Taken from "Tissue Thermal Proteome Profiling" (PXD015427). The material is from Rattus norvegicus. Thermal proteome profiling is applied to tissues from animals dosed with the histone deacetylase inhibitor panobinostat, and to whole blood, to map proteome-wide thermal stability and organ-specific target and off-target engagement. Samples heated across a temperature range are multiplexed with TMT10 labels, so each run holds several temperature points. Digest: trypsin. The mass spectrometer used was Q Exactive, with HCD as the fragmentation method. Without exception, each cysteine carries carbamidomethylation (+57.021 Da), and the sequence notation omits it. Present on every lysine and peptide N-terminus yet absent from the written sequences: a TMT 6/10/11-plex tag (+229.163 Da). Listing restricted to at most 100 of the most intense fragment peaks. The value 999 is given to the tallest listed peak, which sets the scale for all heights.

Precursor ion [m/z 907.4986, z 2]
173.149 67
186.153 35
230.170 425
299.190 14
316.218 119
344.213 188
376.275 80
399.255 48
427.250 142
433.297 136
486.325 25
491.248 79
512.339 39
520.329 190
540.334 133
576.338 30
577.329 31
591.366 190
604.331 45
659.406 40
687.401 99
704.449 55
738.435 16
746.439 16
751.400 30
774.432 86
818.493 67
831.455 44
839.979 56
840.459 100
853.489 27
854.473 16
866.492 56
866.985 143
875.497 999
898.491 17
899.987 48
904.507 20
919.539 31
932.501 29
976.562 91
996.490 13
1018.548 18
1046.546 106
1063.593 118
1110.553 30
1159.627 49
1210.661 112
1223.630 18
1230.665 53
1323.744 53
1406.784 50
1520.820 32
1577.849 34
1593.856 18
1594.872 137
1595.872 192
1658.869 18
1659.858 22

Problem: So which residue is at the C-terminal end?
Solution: Lysine, K.

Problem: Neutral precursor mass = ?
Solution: 1812.983 Da, found by subtracting 1.00728 from the m/z and multiplying the difference by 2.

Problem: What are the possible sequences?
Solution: NM[Oxidation]LFSGTNIASGK, probability 99%

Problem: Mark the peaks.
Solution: 230.170 cleaved tag, 316.218 a1, 344.213 b1, 376.275 y1, 427.250 b2-CH4SO, 433.297 y2, 491.248 b2, 520.329 y3, 540.334 b3-CH4SO, 576.338 a3, 591.366 y4, 604.331 b3, 687.401 b4-CH4SO, 704.449 y5, 751.400 b4, 774.432 b5-CH4SO, 818.493 y6, 831.455 b6-CH4SO, 875.497 p-CH4SO(2+), 898.491 p-H2O(2+), 919.539 y7, 932.501 b7-CH4SO, 976.562 y8, 1046.546 b8-CH4SO, 1063.593 y9, 1110.553 b8, 1159.627 b9-CH4SO, 1210.661 y10, 1223.630 b9, 1230.665 b10-CH4SO, 1323.744 y11, 1406.784 y12-CH4SO

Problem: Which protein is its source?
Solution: Sarcoplasmic/endoplasmic reticulum calcium ATPase 3 (Atp2a3, P18596), residues 206 to 218.

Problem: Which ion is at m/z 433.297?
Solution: The m/z 433.297 peak is y2, meaning the last 2 residues (GK), charge 1+.